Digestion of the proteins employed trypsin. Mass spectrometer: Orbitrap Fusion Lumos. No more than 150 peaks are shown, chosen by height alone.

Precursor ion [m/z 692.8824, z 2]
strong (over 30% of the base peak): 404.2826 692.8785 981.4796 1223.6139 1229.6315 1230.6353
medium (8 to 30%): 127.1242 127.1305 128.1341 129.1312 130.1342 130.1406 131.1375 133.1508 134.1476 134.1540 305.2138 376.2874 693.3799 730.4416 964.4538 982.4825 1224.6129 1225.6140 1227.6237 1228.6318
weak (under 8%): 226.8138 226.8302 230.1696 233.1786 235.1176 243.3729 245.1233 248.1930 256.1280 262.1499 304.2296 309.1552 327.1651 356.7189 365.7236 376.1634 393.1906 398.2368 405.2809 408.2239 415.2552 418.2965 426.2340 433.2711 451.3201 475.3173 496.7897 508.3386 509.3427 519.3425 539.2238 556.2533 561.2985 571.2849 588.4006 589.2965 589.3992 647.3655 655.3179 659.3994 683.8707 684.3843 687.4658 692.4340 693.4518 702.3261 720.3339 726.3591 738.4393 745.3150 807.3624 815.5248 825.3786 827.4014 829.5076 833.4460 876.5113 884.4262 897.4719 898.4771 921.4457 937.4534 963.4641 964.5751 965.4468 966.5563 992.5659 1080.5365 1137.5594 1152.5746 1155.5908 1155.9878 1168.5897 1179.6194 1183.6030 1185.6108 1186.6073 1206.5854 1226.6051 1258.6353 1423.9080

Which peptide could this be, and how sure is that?
(tmtpro)-VPGTAVYMSR (99%)

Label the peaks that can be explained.
262.1499 y2; 393.1906 y3; 556.2533 y4; 655.3179 y5; 726.3591 y6; 827.4014 y7; 884.4262 y8; 981.4796 y9; 404.2826 b1; 659.3994 b4; 730.4416 b5; 829.5076 b6; 992.5659 b7; 245.1233 y2-NH3; 376.1634 y3-NH3; 539.2238 y4-NH3; 963.4641 y9-H2O; 964.4538 y9-NH3; 376.2874 a1; 964.5751 a7; 683.8707 precursor-H2O++; 692.8785 precursor++; 256.1280 internal PGT; 327.1651 internal PGTA; 426.2340 internal PGTAV; 589.2965 internal PGTAVY; 305.2138 intact tag; 127.1242 reporter; 127.1305 reporter; 128.1341 reporter; 129.1312 reporter; 130.1342 reporter; 130.1406 reporter; 131.1375 reporter; 133.1508 reporter; 134.1476 reporter; 134.1540 reporter; 693.3799 precursor++ iso1; 982.4825 y9 iso1

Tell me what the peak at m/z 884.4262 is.
The peak at m/z 884.4262 comes from y8, that is, the last 8 residues (GTAVYMSR), charge 1+.